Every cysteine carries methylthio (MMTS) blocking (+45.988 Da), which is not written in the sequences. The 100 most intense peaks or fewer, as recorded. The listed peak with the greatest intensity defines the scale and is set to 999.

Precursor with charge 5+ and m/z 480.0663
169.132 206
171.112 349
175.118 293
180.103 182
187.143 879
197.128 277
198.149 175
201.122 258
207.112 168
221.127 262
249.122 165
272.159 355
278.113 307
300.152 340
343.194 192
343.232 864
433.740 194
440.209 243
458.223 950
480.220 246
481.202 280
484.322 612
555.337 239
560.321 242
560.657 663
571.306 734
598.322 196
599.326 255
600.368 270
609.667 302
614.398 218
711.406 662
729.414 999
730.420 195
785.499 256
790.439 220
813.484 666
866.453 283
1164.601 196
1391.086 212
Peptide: TGLADLM[Oxidation]VLRPSIFHEKEPVK
Conf.: high
Modified residues: oxidation on M7
Molecular formula: C108H178N28O31S
Monoisotopic mass: 2395.2934 Da
Precursor error: +0.7 ppm
Explained intensity: 53%
Bonds covered: 10 of 20
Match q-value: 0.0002
Protein match: Glucose-signaling factor 2 (GSF2, Q04697)
Species: Saccharomyces cerevisiae
Precursor neutral mass: 2395.295 Da
Order taken from the database: T1-L3, L9-F14, K17-E18, P19-K21
Marked peaks: 169.132 = internal PV-CO, 171.112 = internal GL, 197.128 = internal PV, 201.122 = internal SI, 272.159 = b3, 300.152 = internal LAD, 343.194 = b4, 343.232 = y3, 433.740 = y7++, 440.209 = b5-H2O, 458.223 = b5, 560.321 = y14+++, 571.306 = b6, 598.322 = y10-H2O++, 600.368 = y5, 711.406 = y6-H2O, 729.414 = y6, 730.420 = y6 13C, 790.439 = y13++

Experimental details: Origin (species): Saccharomyces cerevisiae. Proteins were subjected to digestion with trypsin. Instrument: Q Exactive.